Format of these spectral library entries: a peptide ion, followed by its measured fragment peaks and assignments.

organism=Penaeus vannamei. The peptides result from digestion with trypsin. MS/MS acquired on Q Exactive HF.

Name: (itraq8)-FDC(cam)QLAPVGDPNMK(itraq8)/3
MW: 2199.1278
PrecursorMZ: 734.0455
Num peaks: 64
101.071 13 imm Q
110.071 39
133.043 11 imm C(cam)
136.076 29
139.087 11
141.093 24
143.101 24
143.110 12
145.099 45
145.110 11
147.110 22
149.117 10
156.078 9
158.082 10
159.091 17
159.103 14
163.111 19
169.133 39
175.119 26
183.150 15
197.128 16
201.182 62
203.183 24
205.190 14
212.103 19
219.192 72
221.194 28
223.200 16
230.113 15
246.157 10
253.079 70
305.209 49
323.216 27
369.176 32 int(PVGD)
382.125 9
396.731 11
397.230 19 y_4^2+
404.279 35
418.291 39
440.278 14
451.315 100 y_1
452.284 17 b_1
551.343 14
564.400 24
567.304 31 b_2
581.322 11 y_8^2+
582.361 12 y_2
632.832 12
693.446 31
696.400 10 y_3
708.400 13
727.341 10 b_3
792.517 20
793.452 61 y_4
810.463 17
855.395 59 b_4
857.415 11
881.508 14
965.511 12 y_6
968.480 30 b_5
996.525 19
1039.518 33 b_6
1161.616 18 y_8
1163.625 13
Probability correct: 99%

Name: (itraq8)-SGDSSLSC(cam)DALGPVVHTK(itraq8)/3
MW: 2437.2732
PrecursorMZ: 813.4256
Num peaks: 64
110.072 15 imm H
139.086 13
141.093 16
143.099 16
145.099 21
145.110 6
147.110 16
149.117 15
155.082 8
159.104 8
163.111 10
169.133 8
175.119 48
197.128 7
201.182 38
203.184 22
205.190 24
219.193 35
221.194 20
223.200 21
253.079 68
255.086 14
263.106 7
305.208 24 tag ion
322.101 7
323.218 24
340.112 9
343.165 14
345.213 12 y_3^2+
376.243 16
384.260 8
394.750 7 y_4^2+
405.273 7
414.198 20
418.295 6
433.268 59
451.314 36 y_1
492.807 11 y_6^2+
521.322 10 y_7^2+
527.282 13
552.362 26 y_2
585.409 100
689.420 23 y_3
727.412 11
727.931 7
768.446 6
788.487 9 y_4
792.435 7
794.415 7 y_12^2+
795.392 9
796.449 6
797.454 23
984.609 7 y_6
1041.631 8 y_7
1192.705 24
1213.528 8 b_9
1252.640 12
1284.557 8 b_10
1319.702 13
1320.736 15
1323.695 11
1371.816 6
1397.659 6
1454.660 8 b_12
Probability correct: 99%

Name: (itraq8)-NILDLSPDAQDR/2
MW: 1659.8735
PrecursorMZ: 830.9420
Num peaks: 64
101.071 15 imm Q
110.072 85
130.065 16
133.043 15
136.076 68
139.087 30
141.093 61
143.100 22
145.099 39
147.110 58
149.116 29
156.077 18
157.097 29
158.080 14
159.091 26
159.104 25
160.088 20
161.110 17
163.097 13
163.111 24
175.119 100 y_1
183.150 15
185.092 15
201.124 13
201.182 71
203.183 78
205.190 42
211.144 14
213.086 16
219.193 56
221.194 60
223.200 31
253.078 49
300.118 38 int(SPD)
305.208 51
323.218 32
376.239 17
385.207 15
404.274 31
418.298 14
419.249 98 b_1
420.237 28
442.267 13
451.314 56
469.240 39
489.241 94 y_4
504.341 20 a_2
528.777 17
532.335 40 b_2
542.775 31
548.373 21
645.419 18 b_3
692.325 23
701.314 20 y_6
760.446 41 b_4
788.352 18 y_7
822.435 22 parent-NH3^2+
901.436 50 y_8
937.478 14
1016.458 24 y_9
1084.541 15
1129.544 32 y_10
1242.633 16 y_11
1356.677 55
Probability correct: 99%